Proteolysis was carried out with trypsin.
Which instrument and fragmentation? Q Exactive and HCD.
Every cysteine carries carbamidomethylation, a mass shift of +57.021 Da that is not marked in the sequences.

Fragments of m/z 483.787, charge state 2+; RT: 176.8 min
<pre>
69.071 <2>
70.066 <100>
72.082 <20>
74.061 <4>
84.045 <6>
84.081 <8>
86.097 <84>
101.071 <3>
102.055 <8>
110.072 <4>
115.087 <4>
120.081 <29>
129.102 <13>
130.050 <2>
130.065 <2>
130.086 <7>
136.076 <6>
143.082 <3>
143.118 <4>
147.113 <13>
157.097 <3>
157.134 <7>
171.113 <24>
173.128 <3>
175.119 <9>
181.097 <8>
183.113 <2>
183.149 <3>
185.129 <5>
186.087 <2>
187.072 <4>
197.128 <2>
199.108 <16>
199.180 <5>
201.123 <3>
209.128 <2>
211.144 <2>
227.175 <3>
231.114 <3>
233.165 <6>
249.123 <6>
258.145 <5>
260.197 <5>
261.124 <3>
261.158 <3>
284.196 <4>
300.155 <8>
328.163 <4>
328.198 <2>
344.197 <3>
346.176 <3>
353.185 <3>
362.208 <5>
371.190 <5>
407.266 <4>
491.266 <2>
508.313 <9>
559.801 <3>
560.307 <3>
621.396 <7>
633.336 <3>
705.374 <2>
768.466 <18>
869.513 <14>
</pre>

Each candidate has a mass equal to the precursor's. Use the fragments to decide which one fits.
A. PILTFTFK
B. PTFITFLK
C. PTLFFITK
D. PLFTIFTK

Select B (PTFITFLK). Matched b and y fragment ions: 3 for A, 10 for B, 6 for C and 4 for D.

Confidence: confident, 99%
Assignments:
imm P	70.066
imm T	74.061
imm K-NH3	84.081
imm L/I	86.097
imm F	120.081
y(1)-H2O	129.102
y(1)-NH3	130.086
y(1)	147.113
a(2)	171.113
b(2)-H2O	181.097
b(2)	199.108
int. TF-H2O	231.114
int. FI-CO	233.165
int. TF	249.123
y(2)	260.197
int. FI	261.158
b(3)-H2O	328.163
int. TFI-H2O	344.197
b(3)	346.176
int. TFI	362.208
y(3)	407.266
y(4)	508.313
b(5)	560.307
y(5)	621.396
y(6)	768.466
y(7)	869.513